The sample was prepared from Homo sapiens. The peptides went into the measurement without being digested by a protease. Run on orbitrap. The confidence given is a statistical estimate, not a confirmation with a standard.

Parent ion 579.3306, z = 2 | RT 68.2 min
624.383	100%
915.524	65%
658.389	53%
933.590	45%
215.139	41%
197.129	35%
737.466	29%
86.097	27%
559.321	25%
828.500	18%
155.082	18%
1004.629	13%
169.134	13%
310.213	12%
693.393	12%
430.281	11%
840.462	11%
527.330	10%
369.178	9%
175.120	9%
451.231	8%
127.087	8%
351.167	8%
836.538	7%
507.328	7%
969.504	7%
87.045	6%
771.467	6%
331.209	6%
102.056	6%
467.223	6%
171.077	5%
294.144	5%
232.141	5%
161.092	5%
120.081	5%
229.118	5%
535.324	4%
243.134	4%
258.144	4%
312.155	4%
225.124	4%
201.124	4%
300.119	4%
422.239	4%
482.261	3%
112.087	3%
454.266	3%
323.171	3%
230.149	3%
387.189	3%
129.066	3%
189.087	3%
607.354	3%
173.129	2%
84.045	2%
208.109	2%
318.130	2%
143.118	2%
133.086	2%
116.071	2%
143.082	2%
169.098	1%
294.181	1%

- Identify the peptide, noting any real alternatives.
  EISGIVEVVGR 0.99

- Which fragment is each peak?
  84.045	imm. E-H2O
86.097	imm. L/I
102.056	a1
112.087	imm. R-NH3
173.129	internal IS-CO
175.120	y1
201.124	internal IS
215.139	a2
225.124	b2-H2O
229.118	internal VE
232.141	y2
243.134	b2
258.144	internal ISG
312.155	b3-H2O
331.209	y3
369.178	b4-H2O
387.189	b4
430.281	y4
482.261	b5-H2O
559.321	y5
658.389	y6
771.467	y7
828.500	y8
915.524	y9
Probably co-isolated: STEFLIYER, 2+, precursor 579.30. Ions: b2 189.087, b3 318.130, y3 467.223, y5 693.393, y6 840.462, y7 969.504